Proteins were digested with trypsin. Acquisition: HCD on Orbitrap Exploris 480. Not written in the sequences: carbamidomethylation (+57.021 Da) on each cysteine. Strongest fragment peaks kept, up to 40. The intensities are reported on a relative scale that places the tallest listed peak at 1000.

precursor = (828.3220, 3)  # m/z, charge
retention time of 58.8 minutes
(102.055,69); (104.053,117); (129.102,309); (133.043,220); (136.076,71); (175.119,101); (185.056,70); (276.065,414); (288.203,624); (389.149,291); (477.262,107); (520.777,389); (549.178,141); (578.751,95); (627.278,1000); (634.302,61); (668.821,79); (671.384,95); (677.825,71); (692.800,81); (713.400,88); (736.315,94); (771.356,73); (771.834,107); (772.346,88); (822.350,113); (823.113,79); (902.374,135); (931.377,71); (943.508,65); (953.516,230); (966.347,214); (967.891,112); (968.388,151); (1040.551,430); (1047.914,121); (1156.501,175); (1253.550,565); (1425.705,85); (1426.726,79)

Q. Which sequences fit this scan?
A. CDLCMCTASMPPQCHCADIR
Certainty: very strong, 99%
Alternative assignments: none

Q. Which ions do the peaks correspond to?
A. 175.119 = y(1)+, 288.203 = y(2)+, 634.302 = y(5)+, 771.356 = y(6)+, 1156.501 = y(9)+, 578.751 = y(9)++, 1253.550 = y(10)+, 627.278 = y(10)++, 692.800 = y(11)++, 736.315 = y(12)++, 771.834 = y(13)++, 822.350 = y(14)++, 902.374 = y(15)++, 967.891 = y(16)++, 1047.914 = y(17)++, 276.065 = b(2)+, 389.149 = b(3)+, 549.178 = b(4)+, 133.043 = a(1)+, 104.053 = imm(M), 968.388 = y(16)++ isotope

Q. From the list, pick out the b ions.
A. b2, b3 and b4.